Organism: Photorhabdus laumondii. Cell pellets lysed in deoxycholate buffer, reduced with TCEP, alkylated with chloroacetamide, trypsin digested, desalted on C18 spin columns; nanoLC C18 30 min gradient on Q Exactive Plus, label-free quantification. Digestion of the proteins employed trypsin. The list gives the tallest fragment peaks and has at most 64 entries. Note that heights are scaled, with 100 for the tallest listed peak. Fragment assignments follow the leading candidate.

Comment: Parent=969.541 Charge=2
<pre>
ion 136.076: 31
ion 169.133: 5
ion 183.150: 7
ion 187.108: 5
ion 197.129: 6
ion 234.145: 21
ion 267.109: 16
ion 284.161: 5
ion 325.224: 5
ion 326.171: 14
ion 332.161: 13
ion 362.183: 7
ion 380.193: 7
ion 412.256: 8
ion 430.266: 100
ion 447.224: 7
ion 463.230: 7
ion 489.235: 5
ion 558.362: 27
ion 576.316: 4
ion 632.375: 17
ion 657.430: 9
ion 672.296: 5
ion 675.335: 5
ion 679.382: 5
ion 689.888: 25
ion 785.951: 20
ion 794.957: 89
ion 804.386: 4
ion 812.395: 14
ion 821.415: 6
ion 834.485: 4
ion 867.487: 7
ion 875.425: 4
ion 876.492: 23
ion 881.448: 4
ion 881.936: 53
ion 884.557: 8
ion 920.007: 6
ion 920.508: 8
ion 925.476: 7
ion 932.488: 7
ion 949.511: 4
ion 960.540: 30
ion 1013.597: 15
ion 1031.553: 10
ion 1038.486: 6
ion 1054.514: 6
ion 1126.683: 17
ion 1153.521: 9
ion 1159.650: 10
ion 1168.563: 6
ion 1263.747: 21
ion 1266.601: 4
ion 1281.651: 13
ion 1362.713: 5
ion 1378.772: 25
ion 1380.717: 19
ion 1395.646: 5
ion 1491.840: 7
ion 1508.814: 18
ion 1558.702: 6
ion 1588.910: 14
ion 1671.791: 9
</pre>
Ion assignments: y2 234.145 | y4 430.266 | y5 558.362 | y6 657.430 | y8 884.557 | y9 1013.597 | y10 1126.683 | y11 1263.747 | y11++ 632.375 | y12 1378.772 | y12++ 689.888 | y14 1588.910 | y14++ 794.957 | y15++ 876.492 | y16++ 920.007 | b2 187.108 | b4 447.224 | b6 675.335 | b7 812.395 | b8 925.476 | b9 1054.514 | b10 1168.563 | b11 1281.651 | b12 1380.717 | b13 1508.814 | y4-H2O 412.256 | y14-H2O++ 785.951 | y15-H2O++ 867.487 | b3-H2O 332.161 | b12-H2O 1362.713 | precursor-H2O++ 960.540 | internal PV-CO 169.133 | internal PV 197.129 | internal PVS 284.161 | internal VKP 325.224 | internal PIN(+0.98) 326.171 | internal HIE-H2O 362.183 | internal HIE 380.193 | internal PIN(+0.98)H 463.230 | internal YPIN(+0.98) 489.235 | internal PIN(+0.98)HI 576.316 | imm(Y) 136.076 | y16++ 13C 920.508
Peptide candidates:
#1 VSYPIN(+0.98)HIENIVKPVSK (99%)
Mods: deamidation on N6; Cleavages seen: 14 of 16; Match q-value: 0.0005; Taxon: Photorhabdus laumondii; Observed mass: 1937.067 Da; Residues the ladder does not order: P14-V15, S16-K17